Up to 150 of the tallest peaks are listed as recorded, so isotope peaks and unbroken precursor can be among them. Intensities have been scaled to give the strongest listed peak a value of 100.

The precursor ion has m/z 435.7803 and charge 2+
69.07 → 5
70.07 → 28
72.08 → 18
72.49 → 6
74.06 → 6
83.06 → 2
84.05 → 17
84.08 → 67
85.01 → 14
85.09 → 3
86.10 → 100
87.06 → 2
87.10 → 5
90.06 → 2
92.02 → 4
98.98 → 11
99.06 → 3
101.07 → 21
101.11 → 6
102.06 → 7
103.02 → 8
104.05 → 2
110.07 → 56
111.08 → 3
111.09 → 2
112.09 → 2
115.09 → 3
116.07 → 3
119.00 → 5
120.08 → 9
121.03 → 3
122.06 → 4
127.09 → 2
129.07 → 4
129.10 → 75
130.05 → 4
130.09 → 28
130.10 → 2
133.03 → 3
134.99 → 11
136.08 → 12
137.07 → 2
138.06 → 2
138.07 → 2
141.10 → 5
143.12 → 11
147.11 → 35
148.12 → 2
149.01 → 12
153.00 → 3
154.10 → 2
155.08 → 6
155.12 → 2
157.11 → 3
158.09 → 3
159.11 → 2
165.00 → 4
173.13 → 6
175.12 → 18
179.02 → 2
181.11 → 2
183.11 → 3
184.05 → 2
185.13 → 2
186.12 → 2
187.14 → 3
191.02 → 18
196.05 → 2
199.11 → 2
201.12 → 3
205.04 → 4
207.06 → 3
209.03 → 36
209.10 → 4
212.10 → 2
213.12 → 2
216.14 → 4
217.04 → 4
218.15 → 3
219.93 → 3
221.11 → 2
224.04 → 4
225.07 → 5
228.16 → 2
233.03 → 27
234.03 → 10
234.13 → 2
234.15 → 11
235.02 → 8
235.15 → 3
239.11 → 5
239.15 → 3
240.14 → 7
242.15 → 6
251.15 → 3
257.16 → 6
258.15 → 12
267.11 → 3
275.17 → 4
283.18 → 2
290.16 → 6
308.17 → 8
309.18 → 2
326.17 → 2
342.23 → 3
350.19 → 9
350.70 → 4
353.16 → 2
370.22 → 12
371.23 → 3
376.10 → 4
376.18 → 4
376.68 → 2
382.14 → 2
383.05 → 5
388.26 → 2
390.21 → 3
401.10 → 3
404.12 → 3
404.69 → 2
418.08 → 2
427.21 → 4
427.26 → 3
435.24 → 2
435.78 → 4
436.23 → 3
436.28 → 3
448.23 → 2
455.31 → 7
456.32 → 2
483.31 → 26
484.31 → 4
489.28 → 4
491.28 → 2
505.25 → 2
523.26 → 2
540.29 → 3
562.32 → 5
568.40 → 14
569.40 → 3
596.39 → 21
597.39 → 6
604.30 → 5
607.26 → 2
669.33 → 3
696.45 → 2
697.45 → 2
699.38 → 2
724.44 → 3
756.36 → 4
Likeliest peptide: RNVIIQK, good
Elemental formula: C38H71N13O10; Calculated mass: 869.5447 Da; Error: +1.6 ppm; Share of listed intensity explained: 46%; Neutral mass: 869.546 Da; Cleavage: one end was not made by the enzyme
Ions assigned: immonium V 72.08 | immonium Q-NH3 84.05 | immonium K-NH3 84.08 | immonium K-NH3 isotope 85.09 | immonium L/I 86.10 | immonium N 87.06 | immonium L/I isotope 87.10 | immonium Q 101.07 | immonium K 101.11 | immonium R-NH3 112.09 | y1-H2O+ 129.10 | y1-NH3+ 130.09 | y1+ 147.11 | y1+ isotope 148.12 | b4++ 242.15 | y2-H2O+ 257.16 | y2-NH3+ 258.15 | y2+ 275.17 | a3+ 342.23 | b3+ 370.22 | b3+ isotope 371.23 | y3+ 388.26 | p++ 435.78 | a4+ 455.31 | a4+ isotope 456.32 | b4+ 483.31 | b4+ isotope 484.31 | a5+ 568.40 | a5+ isotope 569.40 | b5+ 596.39 | b5+ isotope 597.39 | a6+ 696.45 | b6+ 724.44

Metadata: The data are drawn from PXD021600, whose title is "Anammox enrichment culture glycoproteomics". Species in the dataset: Candidatus Kuenenia stuttgartensis and Candidatus Brocadia sapporoensis. Recorded for this sample: material: enrichment culture biomass. Proteolysis was carried out with trypsin. The measurements used Q Exactive as the mass spectrometer and HCD for fragmentation.